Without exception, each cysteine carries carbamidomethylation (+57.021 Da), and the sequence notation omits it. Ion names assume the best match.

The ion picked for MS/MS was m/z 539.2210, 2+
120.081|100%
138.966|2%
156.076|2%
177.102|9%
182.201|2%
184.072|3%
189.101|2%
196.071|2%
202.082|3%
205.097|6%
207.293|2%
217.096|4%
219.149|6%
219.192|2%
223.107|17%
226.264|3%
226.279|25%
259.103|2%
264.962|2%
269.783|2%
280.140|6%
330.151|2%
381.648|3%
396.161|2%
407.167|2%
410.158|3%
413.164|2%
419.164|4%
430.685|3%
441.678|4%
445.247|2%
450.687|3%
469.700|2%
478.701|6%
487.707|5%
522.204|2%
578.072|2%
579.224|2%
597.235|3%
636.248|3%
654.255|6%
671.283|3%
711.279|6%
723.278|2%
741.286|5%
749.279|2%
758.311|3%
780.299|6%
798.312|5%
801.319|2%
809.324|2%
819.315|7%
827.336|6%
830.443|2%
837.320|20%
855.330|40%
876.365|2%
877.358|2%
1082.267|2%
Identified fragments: 223.107 y2, 876.365 y11, 202.082 b3, 259.103 b4, 597.235 b8, 654.255 b9, 711.279 b10, 798.312 b11, 855.330 b12, 205.097 y2-H2O, 801.319 y10-H2O, 184.072 b3-H2O, 522.204 b7-H2O, 579.224 b8-H2O, 636.248 b9-H2O, 780.299 b11-H2O, 837.320 b12-H2O, 419.164 b12-H2O++, 827.336 a12, 120.081 imm. F
Suggested sequence: GGSGGSHGGGSGFG, 99%
Modifications: none | Chemical formula: C42H60N16O18 | Mass error: +0.3 ppm | Share of listed intensity explained: 63% | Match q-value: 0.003 | Protein's organism: Homo sapiens | Specificity: one end was not made by the enzyme | Order not shown by the fragments: G1-S3, G5-G8, F13-G14

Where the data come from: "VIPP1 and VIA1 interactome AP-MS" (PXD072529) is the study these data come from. Organisms in this study: Synechocystis sp. PCC 6803 and Chlamydomonas reinhardtii. The protease used was trypsin. Fragmentation | HCD.